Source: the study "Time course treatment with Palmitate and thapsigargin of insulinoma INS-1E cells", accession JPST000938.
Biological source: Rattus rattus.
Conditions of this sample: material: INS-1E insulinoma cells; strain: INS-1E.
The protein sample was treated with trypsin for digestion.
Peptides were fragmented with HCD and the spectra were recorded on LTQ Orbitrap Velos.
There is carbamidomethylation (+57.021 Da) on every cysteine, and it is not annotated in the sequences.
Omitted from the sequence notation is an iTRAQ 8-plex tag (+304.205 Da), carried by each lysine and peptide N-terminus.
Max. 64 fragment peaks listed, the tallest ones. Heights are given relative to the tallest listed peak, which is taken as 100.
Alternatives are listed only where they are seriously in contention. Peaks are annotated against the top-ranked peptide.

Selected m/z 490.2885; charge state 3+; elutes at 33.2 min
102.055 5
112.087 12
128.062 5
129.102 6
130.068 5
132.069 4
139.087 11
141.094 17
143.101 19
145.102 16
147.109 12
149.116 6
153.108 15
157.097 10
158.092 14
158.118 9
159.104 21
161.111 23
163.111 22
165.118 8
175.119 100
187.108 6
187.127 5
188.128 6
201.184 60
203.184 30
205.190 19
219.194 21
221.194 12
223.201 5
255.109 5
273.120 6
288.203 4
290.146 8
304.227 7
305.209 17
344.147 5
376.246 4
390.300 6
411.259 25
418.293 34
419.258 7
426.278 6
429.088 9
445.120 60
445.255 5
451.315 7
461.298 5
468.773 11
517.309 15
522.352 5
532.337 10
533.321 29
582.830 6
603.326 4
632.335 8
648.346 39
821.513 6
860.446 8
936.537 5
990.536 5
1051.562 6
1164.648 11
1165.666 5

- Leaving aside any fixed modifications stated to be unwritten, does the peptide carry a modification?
  No, nothing to report.

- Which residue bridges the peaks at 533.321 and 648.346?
  The separation is 115.025, consistent with aspartate (D) at residue mass 115.027.

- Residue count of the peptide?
  It has 7 residues.

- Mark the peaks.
  175.119 y1, 290.146 y2, 821.513 y4, 411.259 y4^2+, 936.537 y5, 468.773 y5^2+, 1051.562 y6, 418.293 b1, 533.321 b2, 648.346 b3, 158.092 y1-NH3, 273.120 y2-NH3, 390.300 a1, 112.087 imm(R-NH3), 305.209 cleaved tag

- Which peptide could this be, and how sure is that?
  LDDVKDR [99%]

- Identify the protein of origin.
  Serine/threonine-protein kinase N2 (Pkn2, O08874, Rattus norvegicus), residues 45 to 51.

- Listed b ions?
  b1, b2 and b3.